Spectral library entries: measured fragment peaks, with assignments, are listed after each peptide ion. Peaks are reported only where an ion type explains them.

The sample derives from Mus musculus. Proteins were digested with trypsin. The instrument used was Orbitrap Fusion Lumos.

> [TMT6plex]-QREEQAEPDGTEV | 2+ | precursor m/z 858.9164
213.0868	99	int(PD)
229.1181	162	y2-H2O
230.1702	142	intact tag
231.0976	93	int(TE)
270.1082	150	int(PDG)
371.1561	68	int(PDGT)
486.2591	101	b6 2+
500.1986	111	int(PDGTE)
550.7805	654	b7 2+
599.3066	77	b8 2+
617.2780	263	y6
656.8205	999	b9 2+
685.3312	200	b10 2+
726.8494	182	b11-H2O 2+
735.8551	189	b11 2+
772.4135	150	b4
800.3754	252	b12 2+
849.9091	178	p-H2O 2+
883.4470	93	b5-NH3
900.4718	79	b5
943.5168	118	a6
954.4845	108	b6-NH3
971.5106	137	b6
1072.5581	340	a7
1083.5267	237	b7-NH3
1100.5530	812	b7
1312.6309	146	b9
1369.6544	93	b10
Reliability: 0.99